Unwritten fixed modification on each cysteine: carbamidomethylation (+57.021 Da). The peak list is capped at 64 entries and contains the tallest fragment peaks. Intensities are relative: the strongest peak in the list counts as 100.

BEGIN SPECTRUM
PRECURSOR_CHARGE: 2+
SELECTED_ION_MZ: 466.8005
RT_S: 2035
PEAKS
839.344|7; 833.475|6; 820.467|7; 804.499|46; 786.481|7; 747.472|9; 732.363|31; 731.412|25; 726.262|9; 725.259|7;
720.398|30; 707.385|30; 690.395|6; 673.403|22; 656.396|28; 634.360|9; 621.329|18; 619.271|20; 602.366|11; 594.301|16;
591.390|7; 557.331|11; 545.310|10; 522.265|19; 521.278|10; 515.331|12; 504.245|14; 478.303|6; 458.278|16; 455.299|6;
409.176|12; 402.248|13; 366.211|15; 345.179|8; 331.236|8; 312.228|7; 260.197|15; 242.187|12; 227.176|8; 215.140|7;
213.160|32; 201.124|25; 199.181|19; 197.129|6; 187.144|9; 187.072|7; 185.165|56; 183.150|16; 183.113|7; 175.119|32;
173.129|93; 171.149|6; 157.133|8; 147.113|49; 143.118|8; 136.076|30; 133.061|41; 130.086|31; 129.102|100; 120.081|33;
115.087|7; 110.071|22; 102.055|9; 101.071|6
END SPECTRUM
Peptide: KGGVLFALK - 99%
Modifications: none; Calculated monoisotopic mass: 931.5855 Da; Error: +1.0 ppm; Backbone bonds with an ion: 7 of 8; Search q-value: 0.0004; Order not fixed by the main ion series: G3-V4
What each peak is: 147.113 [y1+] | 260.197 [y2+] | 331.236 [y3+] | 478.303 [y4+] | 591.390 [y5+] | 747.472 [y7+] | 804.499 [y8+] | 455.299 [b5+] | 602.366 [b6+] | 673.403 [b7+] | 786.481 [b8+] | 129.102 [y1-H2O+] | 130.086 [y1-NH3+] | 242.187 [y2-H2O+] | 120.081 [imm(F)]

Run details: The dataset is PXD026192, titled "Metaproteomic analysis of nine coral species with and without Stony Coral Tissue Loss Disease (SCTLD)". Conditions of this sample: organism: Meandrina meandrites; material: coral nubbin (tissue with skeleton). Proteolytic enzyme: trypsin. Source instrument: Orbitrap Fusion Lumos.